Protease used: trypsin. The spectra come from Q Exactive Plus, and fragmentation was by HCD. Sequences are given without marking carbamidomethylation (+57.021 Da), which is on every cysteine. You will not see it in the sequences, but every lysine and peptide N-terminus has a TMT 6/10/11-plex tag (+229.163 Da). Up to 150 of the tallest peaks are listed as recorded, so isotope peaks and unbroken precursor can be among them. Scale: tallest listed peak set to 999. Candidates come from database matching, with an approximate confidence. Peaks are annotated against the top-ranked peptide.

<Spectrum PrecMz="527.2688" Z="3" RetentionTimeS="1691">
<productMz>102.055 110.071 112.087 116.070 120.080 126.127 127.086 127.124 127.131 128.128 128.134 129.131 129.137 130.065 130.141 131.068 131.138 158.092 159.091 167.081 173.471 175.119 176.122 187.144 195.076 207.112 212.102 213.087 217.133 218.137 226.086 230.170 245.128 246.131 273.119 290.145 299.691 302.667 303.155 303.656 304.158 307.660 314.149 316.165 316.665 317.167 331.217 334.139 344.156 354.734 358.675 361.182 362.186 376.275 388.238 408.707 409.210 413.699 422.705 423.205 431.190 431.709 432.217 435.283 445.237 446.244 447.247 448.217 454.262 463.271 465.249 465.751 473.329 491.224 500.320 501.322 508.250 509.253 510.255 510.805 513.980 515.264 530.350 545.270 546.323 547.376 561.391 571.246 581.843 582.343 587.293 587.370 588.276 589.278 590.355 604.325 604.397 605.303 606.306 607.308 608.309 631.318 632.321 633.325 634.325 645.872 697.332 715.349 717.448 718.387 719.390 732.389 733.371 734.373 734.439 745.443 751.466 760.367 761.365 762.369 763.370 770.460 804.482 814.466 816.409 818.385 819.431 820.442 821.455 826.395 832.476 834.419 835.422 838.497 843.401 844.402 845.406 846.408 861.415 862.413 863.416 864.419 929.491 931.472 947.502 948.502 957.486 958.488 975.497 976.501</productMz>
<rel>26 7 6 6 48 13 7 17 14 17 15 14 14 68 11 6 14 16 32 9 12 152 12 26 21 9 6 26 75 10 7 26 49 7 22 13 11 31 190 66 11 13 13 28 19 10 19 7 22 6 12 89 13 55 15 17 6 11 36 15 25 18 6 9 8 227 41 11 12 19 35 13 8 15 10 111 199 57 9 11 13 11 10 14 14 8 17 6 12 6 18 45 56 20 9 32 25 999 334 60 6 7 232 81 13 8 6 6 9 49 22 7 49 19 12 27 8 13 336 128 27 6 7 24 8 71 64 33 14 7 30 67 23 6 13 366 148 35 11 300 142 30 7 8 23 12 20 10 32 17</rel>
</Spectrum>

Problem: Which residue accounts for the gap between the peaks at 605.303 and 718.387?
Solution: The match is leucine or isoleucine (L/I): gap 113.084, residue mass 113.084.

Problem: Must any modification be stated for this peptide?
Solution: Negative.

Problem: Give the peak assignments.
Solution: 175.119 (y1), 290.145 (y2), 361.182 (y3), 508.250 (y4), 605.303 (y5), 303.155 (y5 2+), 718.387 (y6), 819.431 (y7), 331.217 (b1), 446.244 (b2), 632.321 (b3), 761.365 (b4), 862.413 (b5), 975.497 (b6), 158.092 (y1-NH3), 273.119 (y2-NH3), 344.156 (y3-NH3), 491.224 (y4-NH3), 587.293 (y5-H2O), 588.276 (y5-NH3), 844.402 (b5-H2O), 957.486 (b6-H2O), 604.325 (a3), 733.371 (a4), 834.419 (a5), 947.502 (a6), 217.133 (int. PF-CO), 245.128 (int. PF), 316.165 (int. PFA), 334.139 (int. FAD), 431.190 (int. PFAD), 102.055 (imm. E), 112.087 (imm. R-NH3), 120.080 (imm. F), 159.091 (imm. W), 230.170 (intact tag), 126.127 (tag reporter), 127.124 (tag reporter), 127.131 (tag reporter), 128.128 (tag reporter), 128.134 (tag reporter), 129.131 (tag reporter), 129.137 (tag reporter), 130.141 (tag reporter), 131.138 (tag reporter), 176.122 (y1 isotope), 218.137 (int. PF-CO isotope), 246.131 (int. PF isotope), 303.656 (y5 2+ isotope), 304.158 (y5 2+ 2nd isotope), 317.167 (int. PFA isotope), 362.186 (y3 isotope), 447.247 (b2 isotope), 509.253 (y4 isotope), 510.255 (y4 2nd isotope), 589.278 (y5-NH3 isotope), 606.306 (y5 isotope), 607.308 (y5 2nd isotope), 608.309 (y5 3rd isotope), 633.325 (b3 isotope), 634.325 (b3 2nd isotope), 719.390 (y6 isotope), 734.373 (a4 isotope), 762.369 (b4 isotope), 763.370 (b4 2nd isotope), 835.422 (a5 isotope), 845.406 (b5-H2O isotope), 846.408 (b5-H2O 2nd isotope), 863.416 (b5 isotope), 864.419 (b5 2nd isotope), 948.502 (a6 isotope), 958.488 (b6-H2O isotope), 976.501 (b6 isotope)

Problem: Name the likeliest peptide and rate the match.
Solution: TDWETLPFADR - 99%

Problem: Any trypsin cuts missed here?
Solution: Count: 0.

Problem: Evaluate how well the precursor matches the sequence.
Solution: By calculation the m/z is 527.2700, which means an error of -2.2 ppm.

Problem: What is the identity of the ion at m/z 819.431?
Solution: It is y7 at m/z 819.431: the last 7 residues (TLPFADR), charge 1+.

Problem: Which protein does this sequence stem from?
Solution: L-glutamate gamma-semialdehyde dehydrogenase (CTHT_0060010, G0SEX2, Chaetomium thermophilum), residues 97 to 107.